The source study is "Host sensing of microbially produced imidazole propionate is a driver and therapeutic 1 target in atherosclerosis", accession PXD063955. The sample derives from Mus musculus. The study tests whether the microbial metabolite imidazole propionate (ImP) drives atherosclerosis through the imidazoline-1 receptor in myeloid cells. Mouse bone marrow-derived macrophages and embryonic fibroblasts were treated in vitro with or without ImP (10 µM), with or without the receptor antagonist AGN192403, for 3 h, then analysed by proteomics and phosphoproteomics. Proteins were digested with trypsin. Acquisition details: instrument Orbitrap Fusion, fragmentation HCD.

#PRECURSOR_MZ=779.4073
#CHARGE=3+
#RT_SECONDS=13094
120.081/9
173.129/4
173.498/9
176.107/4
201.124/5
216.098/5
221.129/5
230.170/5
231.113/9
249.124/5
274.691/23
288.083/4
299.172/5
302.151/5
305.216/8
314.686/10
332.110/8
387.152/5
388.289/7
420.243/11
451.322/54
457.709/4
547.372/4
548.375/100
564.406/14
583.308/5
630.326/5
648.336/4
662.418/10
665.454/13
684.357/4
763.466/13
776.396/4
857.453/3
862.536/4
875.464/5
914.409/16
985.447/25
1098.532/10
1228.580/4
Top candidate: [TMTpro]-N[Deamidated]YTDDAIETDDLTIK[TMTpro]
Confidence in the match: confident
PTMs: a TMTpro tag on the N-terminus, deamidation on N1 and a TMTpro tag on K15
Monoisotopic mass: 2335.1928 Da
Intensity explained: 37%
Backbone bonds with an ion: 9 of 14
Annotation:
451.32,y(1)
564.41,y(2)
665.45,y(3)
420.24,b(1)
583.31,b(2)
684.36,b(3)
914.41,b(5)
985.45,b(6)
1098.53,b(7)
332.11,int(TDD)
305.22,tag ion